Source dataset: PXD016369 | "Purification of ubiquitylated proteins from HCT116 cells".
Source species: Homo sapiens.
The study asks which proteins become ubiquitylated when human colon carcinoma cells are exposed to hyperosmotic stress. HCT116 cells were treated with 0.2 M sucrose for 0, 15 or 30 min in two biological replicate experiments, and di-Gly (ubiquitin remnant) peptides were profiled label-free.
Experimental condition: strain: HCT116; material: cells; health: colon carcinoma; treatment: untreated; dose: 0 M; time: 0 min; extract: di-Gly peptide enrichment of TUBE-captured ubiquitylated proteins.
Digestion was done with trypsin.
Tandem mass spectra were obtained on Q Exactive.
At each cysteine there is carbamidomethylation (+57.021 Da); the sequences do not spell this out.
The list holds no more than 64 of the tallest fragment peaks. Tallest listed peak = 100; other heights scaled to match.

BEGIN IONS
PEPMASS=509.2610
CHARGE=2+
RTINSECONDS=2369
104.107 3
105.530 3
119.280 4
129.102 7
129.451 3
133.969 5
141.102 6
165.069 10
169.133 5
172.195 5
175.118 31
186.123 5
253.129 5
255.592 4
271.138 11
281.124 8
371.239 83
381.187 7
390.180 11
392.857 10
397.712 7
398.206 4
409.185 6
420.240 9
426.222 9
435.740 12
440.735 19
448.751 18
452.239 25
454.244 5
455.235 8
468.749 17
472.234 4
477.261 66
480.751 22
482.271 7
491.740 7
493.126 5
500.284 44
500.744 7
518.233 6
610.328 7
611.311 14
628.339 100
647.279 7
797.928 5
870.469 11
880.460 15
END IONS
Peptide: M[+15.9949]K[+114.0429]QEPVR - 99%
PTMs: oxidation on M1 and a diglycine remnant of ubiquitin on K2; Calculated monoisotopic mass: 1016.5073 Da; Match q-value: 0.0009
Labelled peaks:
175.118 y1
371.239 y3
390.180 b2
435.740 y6²⁺
477.261 p-CH4SO²⁺
482.271 y4-H2O
500.284 y4
500.744 p-NH3²⁺
518.233 b3
610.328 y5-H2O
611.311 y5-NH3
628.339 y5
647.279 b4
870.469 y6